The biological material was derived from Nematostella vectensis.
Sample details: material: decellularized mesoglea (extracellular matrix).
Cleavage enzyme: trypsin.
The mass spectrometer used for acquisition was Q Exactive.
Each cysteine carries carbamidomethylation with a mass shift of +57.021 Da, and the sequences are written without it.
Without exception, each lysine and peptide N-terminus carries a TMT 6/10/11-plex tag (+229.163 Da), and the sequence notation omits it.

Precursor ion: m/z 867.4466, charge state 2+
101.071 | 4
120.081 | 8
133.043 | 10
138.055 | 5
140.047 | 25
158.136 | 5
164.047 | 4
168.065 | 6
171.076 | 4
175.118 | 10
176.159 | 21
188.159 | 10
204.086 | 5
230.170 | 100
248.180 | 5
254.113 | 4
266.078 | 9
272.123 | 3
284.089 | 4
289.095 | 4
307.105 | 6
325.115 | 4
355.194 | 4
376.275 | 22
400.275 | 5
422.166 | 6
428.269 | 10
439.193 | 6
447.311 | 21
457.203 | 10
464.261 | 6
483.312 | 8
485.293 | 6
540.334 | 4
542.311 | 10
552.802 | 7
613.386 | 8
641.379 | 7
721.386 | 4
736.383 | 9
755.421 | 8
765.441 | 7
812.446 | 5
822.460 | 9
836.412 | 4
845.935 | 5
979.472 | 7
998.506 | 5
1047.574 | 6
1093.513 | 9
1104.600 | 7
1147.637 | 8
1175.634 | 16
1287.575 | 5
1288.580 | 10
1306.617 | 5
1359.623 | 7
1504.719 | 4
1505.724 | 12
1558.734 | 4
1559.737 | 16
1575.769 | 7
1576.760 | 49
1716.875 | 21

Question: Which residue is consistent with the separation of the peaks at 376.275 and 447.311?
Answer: The interval measures 71.036 and matches alanine (A), residue mass 71.037.

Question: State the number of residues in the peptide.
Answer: 13 residues.

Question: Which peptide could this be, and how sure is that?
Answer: PTGGVNGGECEAK
Chance of being right: 99%

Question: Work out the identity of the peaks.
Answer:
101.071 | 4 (unassigned)
120.081 | 8 (unassigned)
133.043 | 10 (immonium C(cam))
138.055 | 5 (unassigned)
140.047 | 25 (unassigned)
158.136 | 5 (unassigned)
164.047 | 4 (unassigned)
168.065 | 6 (unassigned)
171.076 | 4 (unassigned)
175.118 | 10 (unassigned)
176.159 | 21 (unassigned)
188.159 | 10 (unassigned)
204.086 | 5 (unassigned)
230.170 | 100 (cleaved tag)
248.180 | 5 (unassigned)
254.113 | 4 (unassigned)
266.078 | 9 (unassigned)
272.123 | 3 (unassigned)
284.089 | 4 (unassigned)
289.095 | 4 (unassigned)
307.105 | 6 (unassigned)
325.115 | 4 (unassigned)
355.194 | 4 (unassigned)
376.275 | 22 (y1)
400.275 | 5 (a2)
422.166 | 6 (unassigned)
428.269 | 10 (b2)
439.193 | 6 (unassigned)
447.311 | 21 (y2)
457.203 | 10 (unassigned)
464.261 | 6 (unassigned)
483.312 | 8 (unassigned)
485.293 | 6 (b3)
540.334 | 4 (unassigned)
542.311 | 10 (b4)
552.802 | 7 (unassigned)
613.386 | 8 (a5)
641.379 | 7 (b5)
721.386 | 4 (unassigned)
736.383 | 9 (y4)
755.421 | 8 (b6)
765.441 | 7 (unassigned)
812.446 | 5 (b7)
822.460 | 9 (unassigned)
836.412 | 4 (unassigned)
845.935 | 5 (unassigned)
979.472 | 7 (y7)
998.506 | 5 (b9)
1047.574 | 6 (unassigned)
1093.513 | 9 (y8)
1104.600 | 7 (unassigned)
1147.637 | 8 (unassigned)
1175.634 | 16 (unassigned)
1287.575 | 5 (b11)
1288.580 | 10 (unassigned)
1306.617 | 5 (y11)
1359.623 | 7 (unassigned)
1504.719 | 4 (unassigned)
1505.724 | 12 (unassigned)
1558.734 | 4 (unassigned)
1559.737 | 16 (unassigned)
1575.769 | 7 (unassigned)
1576.760 | 49 (unassigned)
1716.875 | 21 (unassigned)

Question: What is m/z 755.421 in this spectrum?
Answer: m/z 755.421 is identified as b6, representing the first 6 residues (PTGGVN), charge 1+.

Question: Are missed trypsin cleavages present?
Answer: No, none.